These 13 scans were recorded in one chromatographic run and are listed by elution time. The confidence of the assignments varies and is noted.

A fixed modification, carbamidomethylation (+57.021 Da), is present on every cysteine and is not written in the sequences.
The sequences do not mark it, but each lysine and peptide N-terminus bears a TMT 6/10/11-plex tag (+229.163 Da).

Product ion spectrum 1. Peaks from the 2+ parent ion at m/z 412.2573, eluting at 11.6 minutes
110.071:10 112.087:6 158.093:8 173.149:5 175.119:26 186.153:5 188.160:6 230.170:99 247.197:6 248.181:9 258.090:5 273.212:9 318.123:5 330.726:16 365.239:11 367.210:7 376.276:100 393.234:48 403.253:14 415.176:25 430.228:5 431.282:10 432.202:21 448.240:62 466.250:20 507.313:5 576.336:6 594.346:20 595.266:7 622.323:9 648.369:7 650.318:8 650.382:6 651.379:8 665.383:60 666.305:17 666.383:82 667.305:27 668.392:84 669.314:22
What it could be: no peptide assigned

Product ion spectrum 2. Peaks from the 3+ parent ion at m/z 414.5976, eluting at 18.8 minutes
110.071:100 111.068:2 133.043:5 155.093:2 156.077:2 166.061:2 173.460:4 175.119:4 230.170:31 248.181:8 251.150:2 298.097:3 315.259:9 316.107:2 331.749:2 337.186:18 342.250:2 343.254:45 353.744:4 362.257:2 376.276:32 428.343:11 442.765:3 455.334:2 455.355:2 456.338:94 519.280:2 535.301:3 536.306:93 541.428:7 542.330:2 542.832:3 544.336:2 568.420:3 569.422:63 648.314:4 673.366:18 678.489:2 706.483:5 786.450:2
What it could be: no peptide assigned

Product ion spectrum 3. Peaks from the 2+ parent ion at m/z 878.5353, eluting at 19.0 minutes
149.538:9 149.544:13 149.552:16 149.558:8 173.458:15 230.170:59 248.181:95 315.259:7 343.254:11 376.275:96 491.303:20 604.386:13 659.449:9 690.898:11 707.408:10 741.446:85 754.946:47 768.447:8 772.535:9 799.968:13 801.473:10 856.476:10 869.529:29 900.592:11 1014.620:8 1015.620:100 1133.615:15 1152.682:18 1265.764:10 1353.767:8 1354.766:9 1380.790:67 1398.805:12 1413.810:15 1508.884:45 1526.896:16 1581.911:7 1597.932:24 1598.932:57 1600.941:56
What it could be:
1) IARALFNHIDK | 0.70
Fragment ions: 230.170: intact tag; 315.259: a1; 343.254: b1; 376.275: y1; 491.303: y2; 604.386: y3; 690.898: b10^2; 707.408: y10^2; 741.446: y4; 869.529: prec-H2O^2; 1015.620: b7; 1152.682: b8; 1265.764: b9; 1380.790: b10; 1413.810: y10

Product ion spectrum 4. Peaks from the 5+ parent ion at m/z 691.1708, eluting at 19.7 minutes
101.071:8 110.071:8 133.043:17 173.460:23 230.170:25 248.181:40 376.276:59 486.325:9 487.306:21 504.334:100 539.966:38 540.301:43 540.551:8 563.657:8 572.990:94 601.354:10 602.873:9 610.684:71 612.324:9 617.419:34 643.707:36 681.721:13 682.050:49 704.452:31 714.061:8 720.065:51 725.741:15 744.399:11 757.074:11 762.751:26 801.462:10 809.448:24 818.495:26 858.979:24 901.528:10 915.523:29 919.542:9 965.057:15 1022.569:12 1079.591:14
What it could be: unassigned

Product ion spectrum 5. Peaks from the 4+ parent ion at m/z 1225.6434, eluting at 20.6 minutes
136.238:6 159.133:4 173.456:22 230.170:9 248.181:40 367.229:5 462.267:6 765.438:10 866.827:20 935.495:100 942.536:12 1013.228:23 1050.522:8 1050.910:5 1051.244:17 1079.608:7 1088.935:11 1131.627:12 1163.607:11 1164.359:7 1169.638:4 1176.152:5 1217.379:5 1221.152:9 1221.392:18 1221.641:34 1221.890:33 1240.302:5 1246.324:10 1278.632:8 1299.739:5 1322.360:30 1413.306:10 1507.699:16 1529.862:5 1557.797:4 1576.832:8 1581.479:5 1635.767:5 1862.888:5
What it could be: unassigned

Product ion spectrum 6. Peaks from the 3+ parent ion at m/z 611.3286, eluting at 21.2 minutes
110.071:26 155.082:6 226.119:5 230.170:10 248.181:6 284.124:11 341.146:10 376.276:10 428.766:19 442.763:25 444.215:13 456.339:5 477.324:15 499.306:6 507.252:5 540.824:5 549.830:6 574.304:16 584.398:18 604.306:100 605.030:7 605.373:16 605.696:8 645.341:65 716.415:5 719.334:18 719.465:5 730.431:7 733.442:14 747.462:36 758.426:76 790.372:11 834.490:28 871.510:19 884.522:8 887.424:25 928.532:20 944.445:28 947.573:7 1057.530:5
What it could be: no reliable match
Several fragments fit a peptide of similar m/z: LIQYHLTQQTK (3+, m/z 611.03): 376.276: y1; 456.339: b2; 477.324: y2; 584.398: b3; 733.442: y4; 747.462: b4; 834.490: y5; 884.522: b5; 947.573: y6

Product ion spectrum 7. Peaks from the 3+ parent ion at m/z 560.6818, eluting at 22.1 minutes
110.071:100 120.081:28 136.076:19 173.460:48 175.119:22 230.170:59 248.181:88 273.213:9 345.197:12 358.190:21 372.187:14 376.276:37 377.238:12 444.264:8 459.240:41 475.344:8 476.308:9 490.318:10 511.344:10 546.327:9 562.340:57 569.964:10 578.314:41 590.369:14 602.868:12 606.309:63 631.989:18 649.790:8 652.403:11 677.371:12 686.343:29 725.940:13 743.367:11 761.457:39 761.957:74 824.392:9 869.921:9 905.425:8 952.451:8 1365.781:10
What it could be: unknown

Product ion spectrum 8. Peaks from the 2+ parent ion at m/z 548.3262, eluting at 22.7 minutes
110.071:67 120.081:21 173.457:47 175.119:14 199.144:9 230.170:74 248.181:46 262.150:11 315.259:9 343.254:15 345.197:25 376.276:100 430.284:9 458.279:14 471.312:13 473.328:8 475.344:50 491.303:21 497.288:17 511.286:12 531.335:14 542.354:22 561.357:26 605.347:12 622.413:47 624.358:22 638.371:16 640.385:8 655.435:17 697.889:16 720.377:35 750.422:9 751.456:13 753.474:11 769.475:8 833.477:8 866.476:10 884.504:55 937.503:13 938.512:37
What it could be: no confident match

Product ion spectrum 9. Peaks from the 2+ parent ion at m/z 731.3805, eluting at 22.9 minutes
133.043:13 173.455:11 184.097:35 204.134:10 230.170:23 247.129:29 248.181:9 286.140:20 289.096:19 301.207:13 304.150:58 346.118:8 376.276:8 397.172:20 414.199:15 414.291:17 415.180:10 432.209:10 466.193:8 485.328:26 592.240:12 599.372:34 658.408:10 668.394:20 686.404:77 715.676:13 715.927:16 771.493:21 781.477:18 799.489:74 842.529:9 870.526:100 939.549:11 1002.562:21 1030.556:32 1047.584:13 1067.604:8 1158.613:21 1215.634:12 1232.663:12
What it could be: unidentified

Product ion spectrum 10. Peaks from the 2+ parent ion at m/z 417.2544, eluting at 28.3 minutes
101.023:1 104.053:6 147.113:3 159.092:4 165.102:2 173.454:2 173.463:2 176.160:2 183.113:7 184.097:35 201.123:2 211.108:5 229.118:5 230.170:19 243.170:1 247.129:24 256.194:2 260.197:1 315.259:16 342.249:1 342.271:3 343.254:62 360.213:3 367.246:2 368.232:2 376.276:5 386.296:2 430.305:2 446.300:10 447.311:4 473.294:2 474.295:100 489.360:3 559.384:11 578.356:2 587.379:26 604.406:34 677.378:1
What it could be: unknown

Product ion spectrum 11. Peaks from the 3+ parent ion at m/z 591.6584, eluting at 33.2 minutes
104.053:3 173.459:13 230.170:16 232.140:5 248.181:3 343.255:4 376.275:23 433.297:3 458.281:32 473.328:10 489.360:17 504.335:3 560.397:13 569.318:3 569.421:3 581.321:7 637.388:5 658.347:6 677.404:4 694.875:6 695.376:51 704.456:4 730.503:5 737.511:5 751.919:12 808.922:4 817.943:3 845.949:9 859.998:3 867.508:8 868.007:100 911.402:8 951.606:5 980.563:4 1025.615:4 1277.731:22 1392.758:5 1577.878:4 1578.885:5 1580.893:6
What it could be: unknown

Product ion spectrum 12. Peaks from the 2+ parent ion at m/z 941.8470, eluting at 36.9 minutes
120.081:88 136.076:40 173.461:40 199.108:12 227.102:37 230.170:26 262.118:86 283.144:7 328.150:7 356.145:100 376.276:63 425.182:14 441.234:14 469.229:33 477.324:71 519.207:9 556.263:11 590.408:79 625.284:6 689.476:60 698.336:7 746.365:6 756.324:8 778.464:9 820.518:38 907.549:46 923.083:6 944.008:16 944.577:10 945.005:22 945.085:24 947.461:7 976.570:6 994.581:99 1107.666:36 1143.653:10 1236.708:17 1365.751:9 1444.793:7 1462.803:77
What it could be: none found

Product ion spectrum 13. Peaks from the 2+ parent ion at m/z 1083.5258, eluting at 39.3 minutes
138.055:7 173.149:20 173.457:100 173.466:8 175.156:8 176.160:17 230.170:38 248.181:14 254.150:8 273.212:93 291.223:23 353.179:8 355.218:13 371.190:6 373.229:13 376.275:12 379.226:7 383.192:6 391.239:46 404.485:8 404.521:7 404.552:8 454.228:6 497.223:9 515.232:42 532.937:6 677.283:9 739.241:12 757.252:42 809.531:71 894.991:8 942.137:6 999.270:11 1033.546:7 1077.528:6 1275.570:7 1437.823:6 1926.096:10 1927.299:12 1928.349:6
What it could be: unknown

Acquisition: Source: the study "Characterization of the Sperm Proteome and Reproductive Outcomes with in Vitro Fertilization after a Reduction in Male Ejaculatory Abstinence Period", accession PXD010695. Taxon: Homo sapiens. Sample conditions: material: sperm from semen; clinical group: normal. Proteins were proteolysed with trypsin. Data were collected with HCD fragmentation on Orbitrap Fusion.